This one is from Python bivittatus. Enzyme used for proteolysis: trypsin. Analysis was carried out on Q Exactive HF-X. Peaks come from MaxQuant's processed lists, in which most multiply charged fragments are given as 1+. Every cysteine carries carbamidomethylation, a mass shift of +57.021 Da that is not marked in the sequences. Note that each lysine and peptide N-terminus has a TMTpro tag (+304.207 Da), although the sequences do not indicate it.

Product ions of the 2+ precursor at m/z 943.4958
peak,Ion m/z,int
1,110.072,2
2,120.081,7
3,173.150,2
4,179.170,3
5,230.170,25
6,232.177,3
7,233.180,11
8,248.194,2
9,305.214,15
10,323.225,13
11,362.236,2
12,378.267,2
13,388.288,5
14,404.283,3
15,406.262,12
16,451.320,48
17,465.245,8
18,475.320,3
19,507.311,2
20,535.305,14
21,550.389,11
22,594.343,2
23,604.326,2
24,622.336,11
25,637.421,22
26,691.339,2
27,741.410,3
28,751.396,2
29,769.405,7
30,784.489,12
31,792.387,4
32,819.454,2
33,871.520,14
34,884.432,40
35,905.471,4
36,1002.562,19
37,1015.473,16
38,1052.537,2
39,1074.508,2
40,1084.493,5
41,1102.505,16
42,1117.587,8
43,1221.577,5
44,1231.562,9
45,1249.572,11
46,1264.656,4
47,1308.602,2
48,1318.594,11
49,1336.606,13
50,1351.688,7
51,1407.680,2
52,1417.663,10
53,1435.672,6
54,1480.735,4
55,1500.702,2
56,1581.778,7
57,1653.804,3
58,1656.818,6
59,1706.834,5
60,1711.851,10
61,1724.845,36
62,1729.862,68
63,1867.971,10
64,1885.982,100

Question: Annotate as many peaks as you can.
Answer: 120.081 F immonium, 305.214 intact tag, 378.267 a1, 406.262 b1, 451.320 y1, 507.311 a2, 535.305 b2, 550.389 y2, 594.343 a3, 604.326 b3-H2O, 622.336 b3, 637.421 y3, 741.410 a4, 751.396 b4-H2O, 769.405 b4, 784.489 y4, 871.520 y5, 884.432 b5, 1002.562 y6, 1015.473 b6, 1074.508 a7, 1084.493 b7-H2O, 1102.505 b7, 1117.587 y7, 1221.577 a8, 1231.562 b8-H2O, 1249.572 b8, 1264.656 y8, 1308.602 a9, 1318.594 b9-H2O, 1336.606 b9, 1351.688 y9, 1407.680 a10, 1417.663 b10-H2O, 1435.672 b10, 1480.735 y10, 1885.982 precursor

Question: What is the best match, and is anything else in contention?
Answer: TESFDMSFSVK [0.99]

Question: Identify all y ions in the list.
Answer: y1, y2, y3, y4, y5, y6, y7, y8, y9 and y10.